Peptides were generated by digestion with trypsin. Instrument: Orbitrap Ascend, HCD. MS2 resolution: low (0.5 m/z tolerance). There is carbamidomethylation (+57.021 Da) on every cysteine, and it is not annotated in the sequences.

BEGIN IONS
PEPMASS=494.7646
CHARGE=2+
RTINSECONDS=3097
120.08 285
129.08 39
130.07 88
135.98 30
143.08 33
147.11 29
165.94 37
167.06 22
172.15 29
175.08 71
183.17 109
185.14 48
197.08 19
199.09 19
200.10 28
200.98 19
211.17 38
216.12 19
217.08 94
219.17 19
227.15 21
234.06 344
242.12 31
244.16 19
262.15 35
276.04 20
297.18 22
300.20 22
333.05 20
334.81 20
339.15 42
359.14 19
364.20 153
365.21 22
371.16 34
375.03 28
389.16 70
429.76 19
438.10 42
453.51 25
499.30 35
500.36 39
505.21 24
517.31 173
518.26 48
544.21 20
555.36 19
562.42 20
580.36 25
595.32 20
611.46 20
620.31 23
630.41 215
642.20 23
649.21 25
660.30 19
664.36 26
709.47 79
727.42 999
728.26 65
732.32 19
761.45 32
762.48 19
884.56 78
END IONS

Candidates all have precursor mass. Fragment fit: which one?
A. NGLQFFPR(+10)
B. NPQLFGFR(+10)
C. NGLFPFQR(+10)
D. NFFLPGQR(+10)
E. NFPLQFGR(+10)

The answer is E.

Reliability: 99%
Peak labels: y1 = 185.14, y2 = 242.12, y3 = 389.16, y4 = 517.31, y5 = 630.41, y6 = 727.42, y6 2+ = 364.20, b2 = 262.15, y3-H2O = 371.16, y4-H2O = 499.30, y4-NH3 = 500.36, b2-H2O = 244.16, a2 = 234.06, Imm-F = 120.08, y4 isotope = 518.26, y6 isotope = 728.26